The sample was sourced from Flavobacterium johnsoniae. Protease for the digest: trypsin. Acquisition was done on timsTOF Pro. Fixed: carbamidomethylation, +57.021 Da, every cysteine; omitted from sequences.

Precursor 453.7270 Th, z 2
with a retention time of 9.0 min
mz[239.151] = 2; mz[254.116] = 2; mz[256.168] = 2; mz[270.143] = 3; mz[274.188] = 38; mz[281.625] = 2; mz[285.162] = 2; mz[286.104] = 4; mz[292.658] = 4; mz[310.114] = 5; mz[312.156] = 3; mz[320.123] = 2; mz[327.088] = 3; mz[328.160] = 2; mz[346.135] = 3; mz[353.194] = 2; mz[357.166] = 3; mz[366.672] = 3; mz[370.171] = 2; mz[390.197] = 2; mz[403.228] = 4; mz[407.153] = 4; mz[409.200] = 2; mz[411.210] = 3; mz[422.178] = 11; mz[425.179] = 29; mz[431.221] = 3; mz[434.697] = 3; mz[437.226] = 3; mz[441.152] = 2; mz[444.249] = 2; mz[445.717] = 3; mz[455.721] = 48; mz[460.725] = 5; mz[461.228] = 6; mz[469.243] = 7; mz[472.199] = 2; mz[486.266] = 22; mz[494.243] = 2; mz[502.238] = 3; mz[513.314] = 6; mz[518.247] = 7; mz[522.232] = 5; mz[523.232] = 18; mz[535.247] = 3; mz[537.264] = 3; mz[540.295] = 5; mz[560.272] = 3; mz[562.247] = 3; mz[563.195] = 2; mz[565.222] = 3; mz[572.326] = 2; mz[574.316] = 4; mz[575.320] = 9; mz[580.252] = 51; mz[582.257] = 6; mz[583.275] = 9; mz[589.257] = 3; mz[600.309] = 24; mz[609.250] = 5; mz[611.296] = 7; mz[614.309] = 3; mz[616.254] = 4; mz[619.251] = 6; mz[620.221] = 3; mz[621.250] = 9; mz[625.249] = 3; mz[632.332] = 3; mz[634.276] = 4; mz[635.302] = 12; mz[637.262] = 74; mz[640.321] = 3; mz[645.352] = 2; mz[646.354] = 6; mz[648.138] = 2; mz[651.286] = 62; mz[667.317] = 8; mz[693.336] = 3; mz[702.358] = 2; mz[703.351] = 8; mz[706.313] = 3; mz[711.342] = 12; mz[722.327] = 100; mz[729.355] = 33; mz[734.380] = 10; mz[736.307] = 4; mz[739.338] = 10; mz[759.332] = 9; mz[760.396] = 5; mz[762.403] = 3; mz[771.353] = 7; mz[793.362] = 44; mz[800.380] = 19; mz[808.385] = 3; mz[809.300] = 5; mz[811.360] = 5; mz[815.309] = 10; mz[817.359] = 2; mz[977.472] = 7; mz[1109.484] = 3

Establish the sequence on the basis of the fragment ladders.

The precursor appears at m/z 453.7270 with charge 2+; its neutral mass is 905.439 Da.

Reading from the C-terminal end, the y series starts at water plus a proton (19.018):
y? 422.178: +403.160 = an unassigned stretch
y? 523.232: +101.054 = T
y? 580.252: +57.020 = G
y? 651.286: +71.034 = A
y? 722.327: +71.041 = A
y? 793.362: +71.035 = A
What is left from the last y ion to MH+: 113.08 = L/I

Result: LAAAGT{403.160}, incomplete where a mass is shown. Read L as L or I.

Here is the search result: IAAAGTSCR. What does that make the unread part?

SC[+57.0215]R accounts for the 403.160 gap (calc. 403.164).
Its calculated mass is 905.439 Da, and the precursor gives 905.439.

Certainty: secure
Peak annotations: y7 = 722.327, y6 = 651.286, y5 = 580.252, y8 = 793.362, y4 = 523.232, y3 = 422.178, y5-H2O = 562.247, y5-H2O 2+ = 281.625, b3 = 256.168